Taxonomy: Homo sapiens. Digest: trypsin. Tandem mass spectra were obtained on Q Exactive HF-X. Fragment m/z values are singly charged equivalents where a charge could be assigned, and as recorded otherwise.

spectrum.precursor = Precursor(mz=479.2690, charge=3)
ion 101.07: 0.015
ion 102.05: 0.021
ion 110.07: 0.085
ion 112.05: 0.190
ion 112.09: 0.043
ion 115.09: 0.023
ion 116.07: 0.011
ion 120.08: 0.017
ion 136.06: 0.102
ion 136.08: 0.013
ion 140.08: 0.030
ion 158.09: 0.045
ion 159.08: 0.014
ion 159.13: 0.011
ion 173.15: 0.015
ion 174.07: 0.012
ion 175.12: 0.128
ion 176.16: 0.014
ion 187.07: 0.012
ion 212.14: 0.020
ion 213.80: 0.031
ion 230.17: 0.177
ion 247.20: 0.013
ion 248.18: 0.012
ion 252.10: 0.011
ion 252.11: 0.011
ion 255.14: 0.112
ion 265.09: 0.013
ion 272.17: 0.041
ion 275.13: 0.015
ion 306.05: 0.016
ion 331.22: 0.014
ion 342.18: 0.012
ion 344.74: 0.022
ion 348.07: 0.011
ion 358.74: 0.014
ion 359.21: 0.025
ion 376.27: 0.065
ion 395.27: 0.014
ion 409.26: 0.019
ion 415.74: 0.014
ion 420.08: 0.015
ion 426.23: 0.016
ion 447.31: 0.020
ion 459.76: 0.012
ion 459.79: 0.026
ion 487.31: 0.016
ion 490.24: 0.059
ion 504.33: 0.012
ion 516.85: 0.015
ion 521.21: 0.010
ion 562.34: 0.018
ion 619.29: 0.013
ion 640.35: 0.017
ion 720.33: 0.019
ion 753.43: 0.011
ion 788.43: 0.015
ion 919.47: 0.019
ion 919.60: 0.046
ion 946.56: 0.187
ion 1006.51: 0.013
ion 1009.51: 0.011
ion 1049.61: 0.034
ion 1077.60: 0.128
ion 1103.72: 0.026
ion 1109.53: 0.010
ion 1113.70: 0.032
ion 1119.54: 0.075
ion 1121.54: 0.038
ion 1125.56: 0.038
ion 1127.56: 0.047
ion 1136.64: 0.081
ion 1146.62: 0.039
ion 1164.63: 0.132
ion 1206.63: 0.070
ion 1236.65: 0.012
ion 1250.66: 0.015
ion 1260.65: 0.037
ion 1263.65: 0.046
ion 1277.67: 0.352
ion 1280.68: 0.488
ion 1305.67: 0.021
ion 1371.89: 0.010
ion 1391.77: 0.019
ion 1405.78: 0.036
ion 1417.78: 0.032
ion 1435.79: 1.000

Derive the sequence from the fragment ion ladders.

With a charge of 3+, the precursor at m/z 479.2690 amounts to 1434.785 Da as a neutral molecule.

y series, C-terminal residue first, counted from water plus a proton (19.018):
y1 175.12: +156.10 = R
y2 272.17: +97.05 = P
y4 490.24: +218.07 = a gap consistent with A + M(+15.99), or M + S
y5 619.29: +129.05 = E
y6 720.33: +101.04 = T
Last y ion to whole peptide (MH+): 715.46 = a gap consistent with E + K(+229.16), after taking off the terminal +229.16

b ions read from the N-terminal end; the starting point is a proton (1.007):
b1 359.21: +358.20 = E with the terminal +229.16
b ion 946.56: +587.35 = a gap (residues unknown)
b ion 1077.60: +131.04 = M
b ion 1164.63: +87.03 = S
Between the last b ion and the whole peptide (MH+ - H2O): 253.15 = a gap consistent with P + R

Between the cleavages of b 359.21 and y 720.33, by the precursor mass: 357.26 = K(+229.16)

The peptide assignment is (+229.16)-EK(+229.16)TEMSPR, for which the calculated mass is 1434.791 Da.

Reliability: 99%
Ion assignments: imm(E) 102.05; imm(R-17) 112.09; y1-17 158.09; y1 175.12; intact tag 230.17; y2-17 255.14; y2 272.17; a1 331.22; y3-17 342.18; b2^2 358.74; b1 359.21; b3^2 409.26; y4 490.24; y5 619.29; y6 720.33; b4 946.56; a5 1049.61; b5 1077.60; a6 1136.64; b6-18 1146.62; b6 1164.63; prec 1435.79